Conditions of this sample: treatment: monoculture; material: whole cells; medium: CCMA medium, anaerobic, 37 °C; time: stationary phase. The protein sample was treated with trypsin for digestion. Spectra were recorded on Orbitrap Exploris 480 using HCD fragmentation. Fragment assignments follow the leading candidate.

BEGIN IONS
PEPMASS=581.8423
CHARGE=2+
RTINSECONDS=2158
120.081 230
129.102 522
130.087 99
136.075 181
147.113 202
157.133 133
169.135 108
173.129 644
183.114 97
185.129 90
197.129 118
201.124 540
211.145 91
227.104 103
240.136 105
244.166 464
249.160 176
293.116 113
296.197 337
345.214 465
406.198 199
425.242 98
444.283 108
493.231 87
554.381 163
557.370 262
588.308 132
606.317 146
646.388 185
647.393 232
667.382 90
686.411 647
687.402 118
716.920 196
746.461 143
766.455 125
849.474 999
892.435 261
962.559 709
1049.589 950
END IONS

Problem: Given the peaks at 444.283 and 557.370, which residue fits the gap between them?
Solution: Spacing 113.087 -> leucine or isoleucine (L/I), residue mass 113.084.

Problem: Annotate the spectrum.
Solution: y(7) 849.47; y(9) 1049.59; y(8) 962.56; y(6) 686.41; a(2) 173.13; b(2) 201.12; y(1)-H2O 129.10; y(3) 345.21; y(2) 244.17; b(3)-H2O 296.20; y(5) 557.37; y(1) 147.11; LYE internal 406.20; Imm-Y 136.08; b(5) 606.32; b(5)-H2O 588.31; YE internal 293.12; y(4) 444.28; y(1)-NH3 130.09; y(7)++ 425.24; b(2)-H2O 183.11; SLYE internal 493.23

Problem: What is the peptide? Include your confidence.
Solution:
* ISLYELVTPK: 0.99